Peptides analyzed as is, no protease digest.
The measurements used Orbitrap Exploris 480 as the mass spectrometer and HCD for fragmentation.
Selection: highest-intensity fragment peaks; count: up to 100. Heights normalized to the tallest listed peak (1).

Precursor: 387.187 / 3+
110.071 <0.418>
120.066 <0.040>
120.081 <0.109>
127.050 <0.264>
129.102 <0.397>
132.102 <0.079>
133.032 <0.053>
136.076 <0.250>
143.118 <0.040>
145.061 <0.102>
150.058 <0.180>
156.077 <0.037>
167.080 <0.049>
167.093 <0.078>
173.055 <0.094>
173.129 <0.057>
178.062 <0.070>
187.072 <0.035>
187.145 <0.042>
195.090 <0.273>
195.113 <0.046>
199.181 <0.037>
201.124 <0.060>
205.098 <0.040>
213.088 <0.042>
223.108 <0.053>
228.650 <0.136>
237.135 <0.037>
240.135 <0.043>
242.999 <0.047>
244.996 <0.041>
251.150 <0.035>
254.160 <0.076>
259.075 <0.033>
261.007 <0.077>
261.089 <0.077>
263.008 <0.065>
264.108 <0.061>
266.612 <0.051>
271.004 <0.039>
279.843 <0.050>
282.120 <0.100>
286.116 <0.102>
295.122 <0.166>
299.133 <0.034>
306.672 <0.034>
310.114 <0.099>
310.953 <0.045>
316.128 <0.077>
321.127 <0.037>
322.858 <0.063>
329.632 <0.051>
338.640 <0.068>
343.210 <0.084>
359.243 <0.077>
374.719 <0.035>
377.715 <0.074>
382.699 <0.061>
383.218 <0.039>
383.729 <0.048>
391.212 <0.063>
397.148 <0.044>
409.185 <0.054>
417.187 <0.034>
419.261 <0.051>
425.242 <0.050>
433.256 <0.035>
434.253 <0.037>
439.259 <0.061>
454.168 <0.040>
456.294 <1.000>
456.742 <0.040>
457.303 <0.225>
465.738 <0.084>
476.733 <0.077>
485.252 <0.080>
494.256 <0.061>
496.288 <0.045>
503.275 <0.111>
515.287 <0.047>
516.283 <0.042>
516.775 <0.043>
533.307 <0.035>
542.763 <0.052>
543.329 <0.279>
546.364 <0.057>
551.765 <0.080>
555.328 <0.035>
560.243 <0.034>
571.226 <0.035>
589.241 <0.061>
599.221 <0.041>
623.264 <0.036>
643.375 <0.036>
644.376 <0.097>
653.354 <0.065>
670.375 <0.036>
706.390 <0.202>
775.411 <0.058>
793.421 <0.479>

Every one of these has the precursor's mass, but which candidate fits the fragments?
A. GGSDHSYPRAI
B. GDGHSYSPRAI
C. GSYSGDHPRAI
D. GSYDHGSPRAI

Select B (GDGHSYSPRAI). Matched b and y ions per candidate: 7 for A, 12 for B, 6 for C and 7 for D.

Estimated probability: 99%
Marked peaks: 132.102 -> y1, 359.243 -> y3, 456.294 -> y4, 228.650 -> y4++, 543.329 -> y5, 706.390 -> y6, 793.421 -> y7, 465.738 -> y8++, 494.256 -> y9++, 551.765 -> y10++, 173.055 -> b2, 454.168 -> b5, 775.411 -> y7-H2O, 456.742 -> y8-H2O++, 485.252 -> y9-H2O++, 542.763 -> y10-H2O++, 599.221 -> b6-H2O, 145.061 -> a2, 167.093 -> int GH-CO, 195.090 -> int GH, 254.160 -> int PR, 264.108 -> int GHS-H2O, 282.120 -> int GHS, 310.114 -> int DGH, 397.148 -> int DGHS, 110.071 -> imm H, 136.076 -> imm Y